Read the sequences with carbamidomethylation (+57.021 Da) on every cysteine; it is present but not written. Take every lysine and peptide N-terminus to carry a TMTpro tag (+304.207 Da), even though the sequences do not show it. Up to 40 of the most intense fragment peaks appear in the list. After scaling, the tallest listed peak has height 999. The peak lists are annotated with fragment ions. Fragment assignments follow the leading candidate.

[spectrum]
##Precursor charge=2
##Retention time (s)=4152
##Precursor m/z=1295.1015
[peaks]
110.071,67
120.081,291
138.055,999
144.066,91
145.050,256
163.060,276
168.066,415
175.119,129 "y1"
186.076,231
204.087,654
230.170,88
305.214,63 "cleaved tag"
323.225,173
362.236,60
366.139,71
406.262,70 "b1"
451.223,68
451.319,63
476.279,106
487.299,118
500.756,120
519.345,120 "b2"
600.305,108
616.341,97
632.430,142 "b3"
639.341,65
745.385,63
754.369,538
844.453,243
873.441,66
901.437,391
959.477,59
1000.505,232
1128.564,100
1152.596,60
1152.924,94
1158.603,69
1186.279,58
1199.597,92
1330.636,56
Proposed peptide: TLLPWDS(ph)DESPEASPGPPGPR, outside chance or TLLPWDSDES(ph)PEASPGPPGPR, outside chance or TLLPWDSDESPEAS(ph)PGPPGPR, outside chance

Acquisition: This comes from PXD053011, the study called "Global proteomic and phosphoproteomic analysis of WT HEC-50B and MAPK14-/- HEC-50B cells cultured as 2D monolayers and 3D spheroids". The sample analysed here came from Homo sapiens. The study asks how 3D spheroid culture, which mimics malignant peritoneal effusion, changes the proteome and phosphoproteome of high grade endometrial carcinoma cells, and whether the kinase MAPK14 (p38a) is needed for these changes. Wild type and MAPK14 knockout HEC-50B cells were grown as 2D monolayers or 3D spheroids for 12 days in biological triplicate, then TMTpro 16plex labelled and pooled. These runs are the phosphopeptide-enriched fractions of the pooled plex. Recorded for this sample: strain: HEC-50B; material: cells; time: 12 days culture; extract: phosphopeptides (Fe-NTA enrichment); mixed conditions: wild type and MAPK14 knockout, 2D monolayer and 3D spheroid; fraction: 2. Digestion enzyme: trypsin. For these measurements the instrument was Orbitrap Exploris 480 and fragmentation was done by HCD.